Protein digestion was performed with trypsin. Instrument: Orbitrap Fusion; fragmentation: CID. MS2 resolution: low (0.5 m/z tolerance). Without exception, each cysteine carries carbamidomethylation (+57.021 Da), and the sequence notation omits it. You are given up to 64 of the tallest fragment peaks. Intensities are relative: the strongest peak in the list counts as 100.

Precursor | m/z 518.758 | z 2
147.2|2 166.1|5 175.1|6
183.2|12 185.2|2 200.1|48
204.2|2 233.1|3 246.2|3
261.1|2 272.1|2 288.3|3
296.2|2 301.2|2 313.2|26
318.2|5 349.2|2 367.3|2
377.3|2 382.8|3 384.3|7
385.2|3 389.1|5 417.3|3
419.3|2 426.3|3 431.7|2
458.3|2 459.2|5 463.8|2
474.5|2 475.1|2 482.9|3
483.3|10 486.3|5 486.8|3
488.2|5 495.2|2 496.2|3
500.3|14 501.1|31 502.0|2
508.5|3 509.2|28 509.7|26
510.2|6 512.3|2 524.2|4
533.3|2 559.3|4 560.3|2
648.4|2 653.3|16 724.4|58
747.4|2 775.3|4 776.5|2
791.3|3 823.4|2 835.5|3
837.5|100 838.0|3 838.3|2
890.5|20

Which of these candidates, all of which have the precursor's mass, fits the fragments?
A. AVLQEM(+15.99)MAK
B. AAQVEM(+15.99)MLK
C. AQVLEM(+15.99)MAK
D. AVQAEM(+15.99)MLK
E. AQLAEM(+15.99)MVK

Answer: E
The b and y ions that match come to 7 for A, 3 for B, 9 for C, 3 for D and 14 for E.

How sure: 85%
Not ruled out: AQLAEMM(+15.99)VK (confidence 15%)
Peaks accounted for for the leading candidate:
| m/z | ion |
|---|---|
| 147.2 | y1 |
| 246.2 | y2 |
| 653.3 | y5 |
| 724.4 | y6 |
| 837.5 | y7 |
| 419.3 | y7++ |
| 483.3 | y8++ |
| 200.1 | b2 |
| 313.2 | b3 |
| 384.3 | b4 |
| 791.3 | b7 |
| 890.5 | b8 |
| 183.2 | b2-NH3 |
| 296.2 | b3-NH3 |
| 367.3 | b4-NH3 |
| 495.2 | b5-H2O |
| 509.7 | prec-H2O++ |
| 385.2 | b4 isotope |